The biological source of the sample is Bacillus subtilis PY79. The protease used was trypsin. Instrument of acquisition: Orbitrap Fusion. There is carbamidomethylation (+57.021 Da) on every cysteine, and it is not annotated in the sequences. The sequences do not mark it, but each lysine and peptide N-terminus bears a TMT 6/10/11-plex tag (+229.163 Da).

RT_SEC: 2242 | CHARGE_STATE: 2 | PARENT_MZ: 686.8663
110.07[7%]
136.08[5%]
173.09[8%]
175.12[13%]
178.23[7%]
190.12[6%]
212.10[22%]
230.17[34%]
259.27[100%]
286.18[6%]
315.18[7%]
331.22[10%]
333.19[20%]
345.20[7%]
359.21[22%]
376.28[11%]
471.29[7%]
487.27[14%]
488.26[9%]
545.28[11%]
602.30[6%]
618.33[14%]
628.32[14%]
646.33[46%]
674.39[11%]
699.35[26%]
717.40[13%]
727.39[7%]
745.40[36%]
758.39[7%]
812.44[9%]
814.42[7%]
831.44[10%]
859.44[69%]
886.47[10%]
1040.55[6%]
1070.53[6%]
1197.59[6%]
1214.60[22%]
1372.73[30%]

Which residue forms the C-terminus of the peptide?
Arginine, symbol R.

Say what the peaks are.
175.12 y1, 230.17 cleaved tag, 315.18 y3-18, 331.22 a1, 333.19 y3, 359.21 b1, 487.27 b2, 674.39 y6, 699.35 b4, 812.44 b5, 886.47 y8, 1040.55 b7, 1372.73 prec

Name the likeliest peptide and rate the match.
EQPDIIN(deam)ASR
Conf.: 99%
Alternatives: n/a

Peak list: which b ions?
b1, b2, b4, b5 and b7.

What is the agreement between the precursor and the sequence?
Computed m/z 686.8671, giving -1.2 ppm error.